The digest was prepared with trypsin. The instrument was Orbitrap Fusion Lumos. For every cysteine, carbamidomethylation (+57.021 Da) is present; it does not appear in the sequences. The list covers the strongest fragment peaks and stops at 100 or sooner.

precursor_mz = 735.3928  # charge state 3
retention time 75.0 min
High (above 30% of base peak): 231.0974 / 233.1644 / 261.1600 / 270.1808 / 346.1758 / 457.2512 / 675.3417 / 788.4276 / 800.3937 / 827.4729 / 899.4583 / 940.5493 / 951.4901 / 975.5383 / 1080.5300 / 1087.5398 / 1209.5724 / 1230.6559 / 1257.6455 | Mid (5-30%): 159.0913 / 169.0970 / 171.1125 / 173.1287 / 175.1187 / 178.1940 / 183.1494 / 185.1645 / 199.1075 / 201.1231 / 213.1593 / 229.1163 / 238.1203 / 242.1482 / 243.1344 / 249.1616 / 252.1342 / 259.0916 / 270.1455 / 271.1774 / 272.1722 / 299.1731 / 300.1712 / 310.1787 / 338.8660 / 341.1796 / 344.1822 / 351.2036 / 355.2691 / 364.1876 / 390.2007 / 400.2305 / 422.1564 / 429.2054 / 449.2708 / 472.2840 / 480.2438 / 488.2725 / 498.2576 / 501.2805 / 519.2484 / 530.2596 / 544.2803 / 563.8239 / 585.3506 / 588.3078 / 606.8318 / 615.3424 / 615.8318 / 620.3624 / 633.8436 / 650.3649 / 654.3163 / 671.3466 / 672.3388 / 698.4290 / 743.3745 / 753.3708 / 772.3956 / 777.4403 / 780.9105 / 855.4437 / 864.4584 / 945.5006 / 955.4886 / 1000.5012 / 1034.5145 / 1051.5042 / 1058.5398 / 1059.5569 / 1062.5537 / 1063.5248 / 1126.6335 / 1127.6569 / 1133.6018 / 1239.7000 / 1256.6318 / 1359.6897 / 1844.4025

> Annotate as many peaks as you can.
175.1187: y(1)
272.1722: y(2)
472.2840: y(4)
777.4403: y(7)
975.5383: y(9)
488.2725: y(9)++
1062.5537: y(10)
1133.6018: y(11)
1230.6559: y(12)
615.8318: y(12)++
1359.6897: y(13)
864.4584: y(17)++
201.1231: b(2)
364.1876: b(3)
606.8318: y(12)-H2O++
671.3466: y(13)-H2O++
855.4437: y(17)-H2O++
346.1758: b(3)-H2O
827.4729: b(8)-H2O
173.1287: a(2)
252.1342: internal-PAT-H2O
270.1455: internal-PAT
498.2576: internal-PATVE

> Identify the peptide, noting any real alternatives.
LSYLPATVEPASPTPAHSLPR
ID confidence: confident, 99%
Further peaks fit a co-eluting peptide: FLEEYLSSTPQR (2+, m/z 735.37): b(2) 261.1600, b(3) 390.2007, y(3) 400.2305, y(4) 501.2805, y(5) 588.3078, y(6) 675.3417, y(7) 788.4276, y(8) 951.4901, y(9) 1080.5300, y(10) 1209.5724